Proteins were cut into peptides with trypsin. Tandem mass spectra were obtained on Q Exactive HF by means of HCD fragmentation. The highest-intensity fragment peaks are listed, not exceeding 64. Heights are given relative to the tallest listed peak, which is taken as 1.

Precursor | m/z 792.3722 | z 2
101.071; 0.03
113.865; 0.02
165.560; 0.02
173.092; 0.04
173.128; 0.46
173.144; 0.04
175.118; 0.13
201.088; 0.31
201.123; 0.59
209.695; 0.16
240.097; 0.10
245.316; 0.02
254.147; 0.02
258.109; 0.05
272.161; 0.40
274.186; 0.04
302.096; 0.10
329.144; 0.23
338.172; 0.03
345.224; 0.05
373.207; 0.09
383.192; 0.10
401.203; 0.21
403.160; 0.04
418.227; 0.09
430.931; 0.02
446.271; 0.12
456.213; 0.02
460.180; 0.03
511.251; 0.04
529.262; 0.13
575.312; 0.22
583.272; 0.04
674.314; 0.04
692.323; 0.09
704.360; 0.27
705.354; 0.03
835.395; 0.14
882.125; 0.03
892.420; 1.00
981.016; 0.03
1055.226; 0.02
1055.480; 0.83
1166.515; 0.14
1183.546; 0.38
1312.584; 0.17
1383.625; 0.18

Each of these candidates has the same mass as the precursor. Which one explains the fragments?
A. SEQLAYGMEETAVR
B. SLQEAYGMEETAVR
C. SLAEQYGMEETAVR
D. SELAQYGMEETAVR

C fits best. How many b and y ions does each candidate match? 11 for A, 13 for B, 17 for C and 13 for D.

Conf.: 99%
Peak identities:
175.118  y1
274.186  y2
345.224  y3
446.271  y4
575.312  y5
704.360  y6
835.395  y7
892.420  y8
1055.480  y9
1183.546  y10
1312.584  y11
1383.625  y12
201.123  b2
272.161  b3
401.203  b4
529.262  b5
692.323  b6
1166.515  y10-NH3
583.272  y10-H2O(2+)
254.147  b3-H2O
383.192  b4-H2O
511.251  b5-H2O
674.314  b6-H2O
173.128  a2
373.207  a4
173.092  internal-TA
201.088  internal-AE
240.097  internal-EQ-H2O
258.109  internal-EQ
329.144  internal-AEQ
101.071  immonium Q